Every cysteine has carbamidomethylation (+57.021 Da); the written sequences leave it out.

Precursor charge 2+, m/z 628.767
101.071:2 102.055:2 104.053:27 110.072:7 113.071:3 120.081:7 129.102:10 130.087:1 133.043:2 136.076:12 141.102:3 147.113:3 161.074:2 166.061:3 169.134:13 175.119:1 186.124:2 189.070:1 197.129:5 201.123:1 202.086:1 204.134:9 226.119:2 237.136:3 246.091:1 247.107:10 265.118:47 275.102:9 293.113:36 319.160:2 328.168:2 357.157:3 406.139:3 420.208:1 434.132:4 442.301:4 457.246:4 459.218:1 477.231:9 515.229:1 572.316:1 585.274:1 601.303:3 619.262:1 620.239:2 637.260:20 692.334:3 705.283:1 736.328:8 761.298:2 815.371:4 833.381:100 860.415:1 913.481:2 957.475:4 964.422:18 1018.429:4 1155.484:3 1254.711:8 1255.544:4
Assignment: EYMPVCGTDGK
Certainty: near certain, 99%
Mods: only the fixed ones
Intensity explained: 79%
Bonds covered: 9 of 10
Source protein: Kazal-like domain-containing protein (NEMVEDRAFT_v1g113718, A7SCV7)
Protein positions: 8-18
Neutral mass: 1255.519 Da
Ions assigned:
* 102.055 = a1
* 104.053 = M immonium
* 129.102 = y1-H2O
* 130.087 = y1-NH3
* 133.043 = C(cam) immonium
* 136.076 = Y immonium
* 147.113 = y1
* 169.134 = int(PV-CO)
* 186.124 = y2-H2O
* 197.129 = int(PV)
* 204.134 = y2
* 265.118 = a2
* 275.102 = b2-H2O
* 293.113 = b2
* 319.160 = y3
* 328.168 = int(MPV)
* 357.157 = int(PVC)
* 406.139 = b3-H2O
* 420.208 = y4
* 434.132 = int(CGTD)
* 459.218 = y5-H2O
* 477.231 = y5
* 515.229 = int(PVCGT)
* 620.239 = y6-NH3
* 637.260 = y6
* 736.328 = y7
* 815.371 = y8-H2O
* 833.381 = y8
* 964.422 = y9

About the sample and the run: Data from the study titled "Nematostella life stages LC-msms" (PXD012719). Sample species: Nematostella vectensis. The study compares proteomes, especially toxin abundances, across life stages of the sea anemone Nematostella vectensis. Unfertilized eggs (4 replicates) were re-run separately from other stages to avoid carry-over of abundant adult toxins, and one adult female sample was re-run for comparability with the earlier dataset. enzyme=trypsin. The peptides were measured on Q Exactive. Fragments with a clear isotope pattern were recalculated as singly charged ions.